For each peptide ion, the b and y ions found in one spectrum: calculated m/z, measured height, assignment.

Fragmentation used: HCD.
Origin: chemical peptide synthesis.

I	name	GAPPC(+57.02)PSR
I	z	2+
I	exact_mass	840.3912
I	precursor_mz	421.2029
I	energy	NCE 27
m/z	height	Annotation
129.066	1	b2
308.647	12	y5(2+)
357.174	100	y6(2+)
359.204	2	y3
519.234	2	y4
616.287	15	y5
713.340	5	y6
END

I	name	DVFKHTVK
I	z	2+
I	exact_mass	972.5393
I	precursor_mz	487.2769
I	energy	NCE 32
m/z	height	Annotation
147.113	100	y1
215.103	26	b2
246.181	15	y2
314.166	1	b5(2+)
347.229	14	y3
362.171	4	b3
364.690	5	b6(2+)
380.229	36	y6(2+)
429.763	12	y7(2+)
484.288	31	y4
612.383	21	y5
728.373	19	b6
759.451	43	y6
827.441	15	b7
END

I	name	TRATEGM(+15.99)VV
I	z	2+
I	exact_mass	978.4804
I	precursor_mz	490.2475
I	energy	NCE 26
m/z	height	Annotation
118.086	11	y1
217.155	19	y2
258.156	2	b2
308.656	3	b6(2+)
329.193	1	b3
382.174	41	b7(2+)
430.241	3	b4
431.708	7	b8(2+)
559.283	6	b5
616.305	21	b6
763.340	100	b7
862.409	32	b8
END

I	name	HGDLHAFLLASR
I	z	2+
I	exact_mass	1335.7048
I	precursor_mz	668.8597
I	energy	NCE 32
m/z	height	Annotation
175.119	20	y1
195.088	46	b2
262.151	5	y2
310.115	73	b3
333.188	13	y3
389.685	9	b7(2+)
423.199	49	b4
446.227	7	b8(2+)
446.272	11	y4
457.764	26	y8(2+)
502.769	7	b9(2+)
514.306	11	y9(2+)
538.288	3	b10(2+)
559.356	20	y5
560.258	24	b5
571.819	12	y10(2+)
600.330	50	y11(2+)
631.295	21	b6
706.425	47	y6
777.462	100	y7
891.447	12	b8
914.521	93	y8
1004.531	6	b9
1027.605	49	y9
1075.568	4	b10
1142.632	40	y10
1162.600	3	b11
1199.653	50	y11
END

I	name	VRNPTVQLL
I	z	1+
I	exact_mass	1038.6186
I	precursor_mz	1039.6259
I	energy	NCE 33
m/z	height	Annotation
256.177	41	b2
370.220	100	b3
373.245	7	y3
568.320	10	b5
667.389	19	b6
670.413	39	y6
795.447	27	b7
908.531	39	b8
END

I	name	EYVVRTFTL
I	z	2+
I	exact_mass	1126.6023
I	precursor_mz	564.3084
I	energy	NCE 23
m/z	height	Annotation
132.102	59	y1
233.150	100	y2
293.113	58	b2
368.721	1	y6(2+)
380.218	6	y3
392.182	22	b3
418.255	14	y7(2+)
448.237	2	b7(2+)
481.266	9	y4
491.250	3	b4
498.761	15	b8(2+)
499.787	4	y8(2+)
637.367	81	y5
647.351	8	b5
736.435	97	y6
748.399	6	b6
835.504	96	y7
895.467	27	b7
996.515	15	b8
998.567	3	y8
END

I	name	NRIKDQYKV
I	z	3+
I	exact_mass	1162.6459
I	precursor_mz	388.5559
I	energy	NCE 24
m/z	height	Annotation
118.086	29	y1
246.181	10	y2
256.669	2	b4(2+)
271.151	21	b2
314.182	30	b5(2+)
326.669	5	y5(2+)
378.212	9	b6(2+)
384.235	28	b3
390.716	3	y6(2+)
409.245	13	y3
447.258	6	y7(2+)
459.743	29	b7(2+)
512.330	26	b4
523.791	100	b8(2+)
537.303	11	y4
627.357	19	b5
652.330	22	y5
755.416	8	b6
780.425	3	y6
918.479	20	b7
END

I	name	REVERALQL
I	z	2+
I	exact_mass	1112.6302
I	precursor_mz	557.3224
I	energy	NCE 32
m/z	height	Annotation
132.102	18	y1
260.160	29	y2
286.151	23	b2
335.685	60	b5(2+)
371.204	23	b6(2+)
373.245	4	y3
385.219	18	b3
427.746	47	b7(2+)
491.775	100	b8(2+)
514.262	47	b4
600.383	38	y5
729.425	14	y6
741.400	1	b6
828.494	50	y7
854.484	5	b7
957.536	59	y8
END

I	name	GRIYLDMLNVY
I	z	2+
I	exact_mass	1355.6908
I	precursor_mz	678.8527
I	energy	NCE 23
m/z	height	Annotation
182.081	19	y1
281.150	27	y2
395.193	7	y3
425.218	7	b7(2+)
481.760	27	b8(2+)
490.277	4	b4
538.781	83	b9(2+)
588.316	100	b10(2+)
603.361	10	b5
718.388	9	b6
849.429	23	b7
962.513	26	b8
1076.556	65	b9
1175.624	13	b10
END

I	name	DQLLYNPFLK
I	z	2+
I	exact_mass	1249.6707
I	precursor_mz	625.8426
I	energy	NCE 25
m/z	height	Annotation
147.113	6	y1
244.093	100	b2
260.197	2	y2
357.177	60	b3
470.261	13	b4
504.318	16	y4
618.361	18	y5
633.324	2	b5
747.367	1	b6
781.424	79	y6
894.508	64	y7
1007.592	57	y8
1104.572	1	b9
END

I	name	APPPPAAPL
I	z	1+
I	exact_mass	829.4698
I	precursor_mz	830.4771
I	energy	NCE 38
m/z	height	Annotation
169.097	57	b2
229.155	38	y2
266.150	47	b3
300.192	8	y3
363.203	44	b4
460.255	8	b5
468.282	13	y5
531.293	16	b6
565.334	100	y6
602.330	8	b7
662.387	53	y7
759.440	16	y8
END

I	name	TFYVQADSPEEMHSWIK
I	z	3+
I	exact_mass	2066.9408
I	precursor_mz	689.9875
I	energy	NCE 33
m/z	height	Annotation
147.113	24	y1
249.123	100	b2
260.197	14	y2
412.187	39	b3
446.276	7	y3
465.729	1	y7(2+)
511.255	4	b4
530.250	1	y8(2+)
533.308	20	y4
578.776	35	y9(2+)
622.292	21	y10(2+)
670.367	20	y5
679.806	5	y11(2+)
715.324	12	y12(2+)
779.354	9	y13(2+)
801.408	14	y6
828.888	4	y14(2+)
910.420	4	y15(2+)
930.450	9	y7
1059.493	6	y8
1156.546	29	y9
1243.578	13	y10
1358.604	11	y11
1429.642	13	y12
1557.700	2	y13
END